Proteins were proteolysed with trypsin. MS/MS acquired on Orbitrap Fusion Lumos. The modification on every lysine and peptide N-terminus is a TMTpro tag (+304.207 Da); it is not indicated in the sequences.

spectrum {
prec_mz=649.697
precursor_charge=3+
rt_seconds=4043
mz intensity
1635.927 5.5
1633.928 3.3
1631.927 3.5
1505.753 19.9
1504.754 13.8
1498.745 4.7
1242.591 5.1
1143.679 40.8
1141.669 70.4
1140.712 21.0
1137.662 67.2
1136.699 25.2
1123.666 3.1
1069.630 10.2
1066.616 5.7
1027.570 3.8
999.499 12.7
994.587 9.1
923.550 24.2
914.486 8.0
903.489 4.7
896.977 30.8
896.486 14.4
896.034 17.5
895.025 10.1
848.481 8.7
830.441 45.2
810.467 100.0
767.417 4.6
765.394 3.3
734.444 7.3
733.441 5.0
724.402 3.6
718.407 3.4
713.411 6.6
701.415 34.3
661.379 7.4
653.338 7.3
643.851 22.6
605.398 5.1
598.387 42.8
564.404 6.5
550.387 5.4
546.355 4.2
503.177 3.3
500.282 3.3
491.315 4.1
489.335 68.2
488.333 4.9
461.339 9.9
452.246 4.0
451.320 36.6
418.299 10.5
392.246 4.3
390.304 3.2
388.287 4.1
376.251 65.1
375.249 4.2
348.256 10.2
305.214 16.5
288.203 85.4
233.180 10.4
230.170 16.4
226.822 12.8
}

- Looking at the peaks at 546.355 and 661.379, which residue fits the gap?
  The two peaks differ by 115.024; this matches aspartate (D), residue mass 115.027.

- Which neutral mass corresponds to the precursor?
  From (m/z − 1.00728) × 3 we get 1946.069 Da.

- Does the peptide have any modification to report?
  No.

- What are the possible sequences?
  LGADGNALFRQPDLR 99%

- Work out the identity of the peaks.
  288.203 y2 | 830.441 b13++ | 643.851 y11++ | 305.214 whole tag | 418.299 b1 | 914.486 y7-NH3 | 661.379 b4 | 903.489 b7 | 767.417 y6-NH3 | 546.355 b3 | 1027.570 y8-NH3 | 724.402 b11++ | 718.407 b5 | 500.282 y4 | 765.394 y14++ | 390.304 a1